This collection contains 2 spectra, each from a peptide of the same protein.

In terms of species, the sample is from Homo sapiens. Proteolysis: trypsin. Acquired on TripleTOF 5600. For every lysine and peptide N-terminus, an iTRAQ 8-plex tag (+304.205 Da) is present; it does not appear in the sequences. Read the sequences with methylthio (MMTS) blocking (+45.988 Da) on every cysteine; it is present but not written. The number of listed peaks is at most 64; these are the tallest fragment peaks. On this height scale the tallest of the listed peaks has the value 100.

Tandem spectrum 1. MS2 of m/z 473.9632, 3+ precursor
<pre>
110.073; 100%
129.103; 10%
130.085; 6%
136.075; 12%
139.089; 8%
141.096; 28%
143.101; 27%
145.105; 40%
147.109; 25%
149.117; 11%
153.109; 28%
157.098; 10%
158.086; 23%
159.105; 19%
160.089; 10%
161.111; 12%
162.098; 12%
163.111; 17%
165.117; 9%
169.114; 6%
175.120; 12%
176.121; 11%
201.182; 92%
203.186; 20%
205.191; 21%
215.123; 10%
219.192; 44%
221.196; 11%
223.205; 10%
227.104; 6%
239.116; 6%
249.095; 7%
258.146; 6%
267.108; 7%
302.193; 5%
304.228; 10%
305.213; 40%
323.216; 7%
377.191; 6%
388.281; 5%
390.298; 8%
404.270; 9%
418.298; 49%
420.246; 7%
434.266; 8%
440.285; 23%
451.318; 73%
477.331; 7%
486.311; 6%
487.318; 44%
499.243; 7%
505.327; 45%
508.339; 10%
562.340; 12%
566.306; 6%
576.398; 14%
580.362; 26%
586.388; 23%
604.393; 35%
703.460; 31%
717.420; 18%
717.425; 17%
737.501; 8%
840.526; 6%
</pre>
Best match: LSVVHEK
Probability: 0.99
Peak identities: Imm-H at 110.073, whole tag at 305.213, a1 at 390.298, b1 at 418.298, y1 at 451.318, a2 at 477.331, b2-H2O at 487.318, b2 at 505.327, y2-H2O at 562.340, a3 at 576.398, y2 at 580.362, b3-H2O at 586.388, b3 at 604.393, b4 at 703.460, y3 at 717.420, b5 at 840.526

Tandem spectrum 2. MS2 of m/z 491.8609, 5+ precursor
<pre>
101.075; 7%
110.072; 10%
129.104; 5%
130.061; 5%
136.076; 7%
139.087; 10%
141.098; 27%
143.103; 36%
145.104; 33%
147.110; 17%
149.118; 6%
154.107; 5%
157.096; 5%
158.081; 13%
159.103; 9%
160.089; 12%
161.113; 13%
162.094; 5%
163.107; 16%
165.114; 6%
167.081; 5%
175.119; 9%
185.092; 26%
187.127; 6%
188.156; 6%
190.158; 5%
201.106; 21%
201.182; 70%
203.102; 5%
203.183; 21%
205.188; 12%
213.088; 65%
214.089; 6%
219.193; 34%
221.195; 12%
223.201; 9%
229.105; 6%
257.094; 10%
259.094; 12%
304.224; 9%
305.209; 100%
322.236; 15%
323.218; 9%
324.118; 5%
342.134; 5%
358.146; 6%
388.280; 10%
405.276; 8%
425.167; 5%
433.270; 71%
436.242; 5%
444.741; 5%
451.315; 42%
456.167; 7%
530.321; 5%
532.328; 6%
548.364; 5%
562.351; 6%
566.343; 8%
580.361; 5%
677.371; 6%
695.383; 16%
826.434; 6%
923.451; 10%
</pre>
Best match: QPDPDENKPMEDK
Probability: 0.98
Peak identities: whole tag at 305.209, a1 at 405.276, b1 at 433.270, y1 at 451.315, b2 at 530.321, y2 at 566.343, y3-H2O at 677.371, y3 at 695.383

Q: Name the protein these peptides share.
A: Calpastatin (CAST, P20810).

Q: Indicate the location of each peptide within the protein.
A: LSVVHEK (44-50), QPDPDENKPMEDK (582-594).

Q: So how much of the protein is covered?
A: Covered residues: 20/708 (3%).